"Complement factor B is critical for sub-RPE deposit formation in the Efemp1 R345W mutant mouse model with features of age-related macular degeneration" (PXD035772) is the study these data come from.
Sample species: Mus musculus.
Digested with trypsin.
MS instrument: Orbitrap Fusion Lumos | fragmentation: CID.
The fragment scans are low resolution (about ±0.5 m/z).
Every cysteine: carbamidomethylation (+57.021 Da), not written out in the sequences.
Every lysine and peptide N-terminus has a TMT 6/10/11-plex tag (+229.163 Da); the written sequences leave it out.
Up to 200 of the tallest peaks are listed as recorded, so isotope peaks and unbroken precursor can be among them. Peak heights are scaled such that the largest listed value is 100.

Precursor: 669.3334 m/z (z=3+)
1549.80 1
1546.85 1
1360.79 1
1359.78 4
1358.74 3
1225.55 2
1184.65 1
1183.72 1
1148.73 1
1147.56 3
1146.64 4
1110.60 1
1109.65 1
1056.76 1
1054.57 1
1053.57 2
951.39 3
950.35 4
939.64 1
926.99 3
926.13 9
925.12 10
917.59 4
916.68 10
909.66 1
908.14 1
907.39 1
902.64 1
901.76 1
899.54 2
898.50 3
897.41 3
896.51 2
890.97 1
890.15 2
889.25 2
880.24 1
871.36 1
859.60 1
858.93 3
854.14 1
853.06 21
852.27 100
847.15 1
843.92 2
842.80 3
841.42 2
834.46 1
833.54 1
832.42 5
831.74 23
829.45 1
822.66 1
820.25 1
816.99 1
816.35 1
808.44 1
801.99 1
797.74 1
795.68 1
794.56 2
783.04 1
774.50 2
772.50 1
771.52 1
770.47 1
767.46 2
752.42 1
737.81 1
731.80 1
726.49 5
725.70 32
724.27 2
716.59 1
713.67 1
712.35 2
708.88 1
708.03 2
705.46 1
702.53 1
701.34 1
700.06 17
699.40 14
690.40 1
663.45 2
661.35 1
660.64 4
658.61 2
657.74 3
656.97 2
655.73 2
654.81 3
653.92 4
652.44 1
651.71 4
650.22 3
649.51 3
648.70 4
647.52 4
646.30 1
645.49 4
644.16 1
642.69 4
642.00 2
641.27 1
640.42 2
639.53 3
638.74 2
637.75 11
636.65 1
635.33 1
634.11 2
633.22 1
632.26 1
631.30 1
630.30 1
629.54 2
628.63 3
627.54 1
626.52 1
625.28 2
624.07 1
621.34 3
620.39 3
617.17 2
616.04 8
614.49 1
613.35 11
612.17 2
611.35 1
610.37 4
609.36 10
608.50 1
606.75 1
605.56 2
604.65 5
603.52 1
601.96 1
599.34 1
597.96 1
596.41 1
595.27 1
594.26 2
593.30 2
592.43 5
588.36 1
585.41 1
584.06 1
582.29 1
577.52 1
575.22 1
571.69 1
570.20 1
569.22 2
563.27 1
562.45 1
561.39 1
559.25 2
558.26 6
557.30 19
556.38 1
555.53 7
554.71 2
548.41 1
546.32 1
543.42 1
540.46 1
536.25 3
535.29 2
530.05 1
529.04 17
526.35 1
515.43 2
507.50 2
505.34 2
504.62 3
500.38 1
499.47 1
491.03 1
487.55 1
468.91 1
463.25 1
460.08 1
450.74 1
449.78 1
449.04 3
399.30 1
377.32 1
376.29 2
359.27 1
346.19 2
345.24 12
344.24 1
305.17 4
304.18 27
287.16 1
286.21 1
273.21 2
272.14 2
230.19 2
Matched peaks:
- 304.18: y2+
- 609.36: y4+
- 950.35: y7+
- 725.70: y10++
- 831.74: y12++
- 345.24: b1+
- 557.30: b3+
- 529.04: b6++
- 794.56: b10++
- 852.27: b11++
- 916.68: b12++
- 699.40: b5+ or b9++
- 558.26: b3+ 13C
- 951.39: y7+ 13C
Candidate peptides:
1. DPDAAKPEDW[Trp->Kynurenin]DER (90%)
PTMs: oxidation to kynurenine on W10
Precursor mass error: -0.5 ppm
Cleavages seen: 7 of 12
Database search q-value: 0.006
Protein's organism: Mus musculus
Precursor neutral mass: 2004.978 Da